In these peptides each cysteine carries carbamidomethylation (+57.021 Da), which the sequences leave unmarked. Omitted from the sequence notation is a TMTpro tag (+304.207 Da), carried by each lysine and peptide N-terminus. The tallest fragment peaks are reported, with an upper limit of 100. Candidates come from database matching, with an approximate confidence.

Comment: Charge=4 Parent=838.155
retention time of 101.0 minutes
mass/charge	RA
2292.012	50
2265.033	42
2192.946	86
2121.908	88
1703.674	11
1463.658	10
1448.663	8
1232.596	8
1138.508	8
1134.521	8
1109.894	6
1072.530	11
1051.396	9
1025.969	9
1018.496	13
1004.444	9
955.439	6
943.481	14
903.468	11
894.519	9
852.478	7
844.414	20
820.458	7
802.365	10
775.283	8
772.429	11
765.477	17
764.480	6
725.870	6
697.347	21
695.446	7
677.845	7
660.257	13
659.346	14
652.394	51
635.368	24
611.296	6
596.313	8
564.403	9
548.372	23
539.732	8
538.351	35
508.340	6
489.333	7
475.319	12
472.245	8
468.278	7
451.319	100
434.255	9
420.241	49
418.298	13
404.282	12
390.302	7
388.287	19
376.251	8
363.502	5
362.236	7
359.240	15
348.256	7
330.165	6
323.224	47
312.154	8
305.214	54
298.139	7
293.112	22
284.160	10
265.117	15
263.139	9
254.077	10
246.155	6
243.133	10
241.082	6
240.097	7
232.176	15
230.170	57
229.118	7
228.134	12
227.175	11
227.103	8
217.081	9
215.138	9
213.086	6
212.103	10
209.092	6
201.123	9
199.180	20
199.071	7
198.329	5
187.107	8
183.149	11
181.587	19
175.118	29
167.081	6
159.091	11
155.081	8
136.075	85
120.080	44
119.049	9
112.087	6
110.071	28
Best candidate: N[Deamidated]GYGFVEFEDSRDADDAVYELNSK
Certainty: 99%
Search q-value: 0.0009; Measured neutral mass: 3348.591 Da; Residues whose order the peaks leave open: G2-G4, F8-D10, S11-D15, D16-Y19
Fragment ions: 112.087 imm(R-NH3), 120.080 imm(F), 136.075 imm(Y), 305.214 whole tag, 420.241 b1, 451.319 y1, 538.351 y2, 635.368 y3-NH3, 652.394 y3, 697.347 b4, 765.477 y4, 844.414 b5, 894.519 y5, 943.481 b6, 1004.444 b15++, 1072.530 b7, 1138.508 b18-NH3++, 1463.658 b10

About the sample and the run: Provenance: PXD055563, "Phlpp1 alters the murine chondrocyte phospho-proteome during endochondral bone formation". The sample was prepared from Mus musculus. Sample conditions: material: chondrocytes; extract: total protein (unenriched); fraction: 02. enzyme=trypsin. Source instrument: Orbitrap Fusion Lumos.